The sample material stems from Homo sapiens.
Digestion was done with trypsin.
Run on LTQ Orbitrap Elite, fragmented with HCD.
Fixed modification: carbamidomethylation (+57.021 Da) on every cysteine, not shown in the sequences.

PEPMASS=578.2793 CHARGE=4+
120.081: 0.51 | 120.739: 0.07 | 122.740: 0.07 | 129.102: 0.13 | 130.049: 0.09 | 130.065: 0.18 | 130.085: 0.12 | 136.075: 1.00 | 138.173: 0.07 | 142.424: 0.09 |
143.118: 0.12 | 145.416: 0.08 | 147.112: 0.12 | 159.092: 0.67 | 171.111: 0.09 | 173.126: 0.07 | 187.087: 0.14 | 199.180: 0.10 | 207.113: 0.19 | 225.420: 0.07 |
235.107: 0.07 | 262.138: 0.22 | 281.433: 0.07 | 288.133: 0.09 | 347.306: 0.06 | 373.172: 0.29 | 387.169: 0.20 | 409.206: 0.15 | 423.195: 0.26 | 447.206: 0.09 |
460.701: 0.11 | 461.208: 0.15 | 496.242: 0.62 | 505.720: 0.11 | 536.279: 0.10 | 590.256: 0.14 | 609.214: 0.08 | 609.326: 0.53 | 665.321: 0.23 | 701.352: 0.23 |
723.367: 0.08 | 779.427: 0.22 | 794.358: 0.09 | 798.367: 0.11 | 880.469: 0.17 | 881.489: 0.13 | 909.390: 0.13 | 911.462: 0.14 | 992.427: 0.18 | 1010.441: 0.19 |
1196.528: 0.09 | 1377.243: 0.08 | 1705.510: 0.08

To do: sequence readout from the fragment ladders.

For the precursor at m/z 578.2793 in charge state 4+, the neutral mass is 2309.088 Da.

y ions in order from the C-terminus, measured from water plus a proton (19.018):
y1 147.112: +128.094 = K
y2 262.138: +115.026 = D
y3 409.206: +147.068 = F
y4 496.242: +87.036 = S
y5 609.326: +113.084 = L/I
y7 779.427: +170.101 = a gap that could be A + V, or G + L/I
y8 880.469: +101.042 = T
MH+ - last y ion: 1429.63 = an unresolved gap

b ladder (N-terminus first), start = proton (1.007):
b2 171.111: +170.104 = a gap that could be A + V, or G + L/I
b4 423.195: +252.084 = a gap that could be D + H
b5 536.279: +113.084 = L/I
b6 665.321: +129.042 = E
b7 794.358: +129.037 = E
b8 909.390: +115.032 = D
b9 1010.441: +101.051 = T
b10 1196.528: +186.087 = W

Between the cleavages of b 1196.528 and y 880.469, by the precursor mass: 234.11 = a gap that could be A + Y, or F + S, or H + P

Combined: <gap 170.104><gap 252.084>LEEDTW<gap 234.11>T<gap 170.101>LSFDK. These steps give only the mass of each gap. Leu and Ile weigh the same, so both are written L.

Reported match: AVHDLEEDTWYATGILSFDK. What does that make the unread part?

The gap of 170.104 is AV, calculated 170.106.
The gap of 252.084 is HD, calculated 252.086.
The gap of 234.11 is YA, calculated 234.100.
The gap of 170.101 is GI, calculated 170.106.
The peptide's calculated mass is 2309.085 Da.

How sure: firm, 99%
Labelled peaks:
mz,ion
147.112,y1+
262.138,y2+
409.206,y3+
496.242,y4+
609.326,y5+
779.427,y7+
880.469,y8+
701.352,y12++
171.111,b2+
423.195,b4+
536.279,b5+
665.321,b6+
794.358,b7+
909.390,b8+
1010.441,b9+
505.720,b9++
1196.528,b10+
129.102,y1-H2O+
130.085,y1-NH3+
992.427,b9-H2O+
143.118,a2+
207.113,YA-CO internal
235.107,YA internal
288.133,TW internal
120.081,Imm-F
136.075,Imm-Y
159.092,Imm-W